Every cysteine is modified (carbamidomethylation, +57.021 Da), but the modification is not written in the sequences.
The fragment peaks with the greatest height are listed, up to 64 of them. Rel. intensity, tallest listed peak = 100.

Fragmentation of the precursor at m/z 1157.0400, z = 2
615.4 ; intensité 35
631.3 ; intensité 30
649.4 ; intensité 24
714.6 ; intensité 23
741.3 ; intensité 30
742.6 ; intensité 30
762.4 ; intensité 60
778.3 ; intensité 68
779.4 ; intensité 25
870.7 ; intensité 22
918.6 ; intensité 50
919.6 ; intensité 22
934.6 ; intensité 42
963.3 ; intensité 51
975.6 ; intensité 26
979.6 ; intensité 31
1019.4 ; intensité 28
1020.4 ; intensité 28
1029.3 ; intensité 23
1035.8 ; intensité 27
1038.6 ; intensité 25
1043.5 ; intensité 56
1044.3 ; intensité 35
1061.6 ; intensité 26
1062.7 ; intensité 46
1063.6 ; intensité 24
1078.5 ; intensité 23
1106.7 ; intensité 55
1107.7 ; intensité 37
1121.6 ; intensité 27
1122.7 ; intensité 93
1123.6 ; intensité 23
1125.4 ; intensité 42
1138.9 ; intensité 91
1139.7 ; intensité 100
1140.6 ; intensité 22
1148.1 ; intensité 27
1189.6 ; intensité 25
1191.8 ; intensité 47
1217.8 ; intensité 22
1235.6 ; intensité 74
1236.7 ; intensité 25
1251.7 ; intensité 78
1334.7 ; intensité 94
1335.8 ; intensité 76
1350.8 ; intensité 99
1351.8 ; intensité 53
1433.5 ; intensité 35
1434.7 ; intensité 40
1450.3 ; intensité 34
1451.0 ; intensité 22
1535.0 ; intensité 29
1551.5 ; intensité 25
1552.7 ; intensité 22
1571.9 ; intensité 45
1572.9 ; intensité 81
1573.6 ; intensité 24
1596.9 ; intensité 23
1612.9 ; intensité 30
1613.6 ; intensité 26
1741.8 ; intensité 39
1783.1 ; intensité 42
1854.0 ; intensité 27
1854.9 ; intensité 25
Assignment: W[Oxidation]GEAGAEYVVESTGVFTTMEK[Label:13C(6)], high
PTMs: oxidation on W1 and a heavy SILAC label on K21 | Monoisotopic mass: 2312.0614 Da | Precursor error: +1.7 ppm | Matched intensity: 32% | Bond coverage: 10 of 20 | Observed mass: 2312.065 Da | Order not fixed by the main ion series: W1-E3, G5-E7, Y8-V9, G14-V15, T17-K21
Explained peaks: 615.4 = y5, 762.4 = y6, 918.6 = y8, 919.6 = y8 isotope, 963.3 = y18^2+, 979.6 = b9, 1019.4 = y9, 1078.5 = b10, 1106.7 = y10, 1107.7 = y10 isotope, 1148.1 = precursor-18^2+, 1189.6 = b11-18, 1235.6 = y11, 1236.7 = y11 isotope, 1334.7 = y12, 1335.8 = y12 isotope, 1434.7 = b14-18, 1596.9 = y14, 1854.0 = y17, 1854.9 = y17 isotope

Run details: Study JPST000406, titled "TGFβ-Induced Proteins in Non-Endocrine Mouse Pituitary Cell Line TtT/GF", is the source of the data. Biological source: Mus musculus. Conditions of this sample: strain: TtT/GF; material: cultured cells; silac mix: vehicle (light) and TGFβ (heavy); fraction: fraction 2. Digestion of the proteins employed trypsin. Instrument | LTQ Orbitrap. Fragments were measured at unit resolution, so match them within 0.5 m/z.